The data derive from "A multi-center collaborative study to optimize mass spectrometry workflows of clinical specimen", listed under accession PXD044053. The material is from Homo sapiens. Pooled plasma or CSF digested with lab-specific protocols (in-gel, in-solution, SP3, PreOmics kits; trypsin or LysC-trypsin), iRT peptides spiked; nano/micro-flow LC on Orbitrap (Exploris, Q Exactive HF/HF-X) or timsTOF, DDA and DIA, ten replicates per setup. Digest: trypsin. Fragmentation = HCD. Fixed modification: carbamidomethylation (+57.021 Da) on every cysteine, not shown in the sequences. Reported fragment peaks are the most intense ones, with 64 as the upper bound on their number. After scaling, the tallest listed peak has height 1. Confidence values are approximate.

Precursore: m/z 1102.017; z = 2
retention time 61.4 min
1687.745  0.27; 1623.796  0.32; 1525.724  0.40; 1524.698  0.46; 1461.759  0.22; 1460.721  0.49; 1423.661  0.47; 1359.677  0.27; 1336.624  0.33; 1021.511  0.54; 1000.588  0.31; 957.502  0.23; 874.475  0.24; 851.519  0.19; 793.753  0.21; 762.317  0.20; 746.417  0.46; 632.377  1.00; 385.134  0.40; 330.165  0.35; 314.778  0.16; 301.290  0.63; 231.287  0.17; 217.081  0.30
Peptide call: GESELYTSDTVM[Oxidation]QNPQFIK
Confidence in the match: fairly confident
Other candidates: n/a
Mods: oxidation on M12; Elemental formula: C95H147N23O35S; Explained intensity: 38%; Cleavages seen: 4 of 18; Source protein: Semaphorin-7A (SEMA7A, O75326); Residues: 208-226; Measured neutral mass: 2202.019 Da
Fragment annotation:
* 330.165 = internal SEL
* 385.134 = b4-H2O
* 632.377 = y5
* 746.417 = y6
* 874.475 = y7
* 1021.511 = y8
* 1623.796 = y14-CH4SO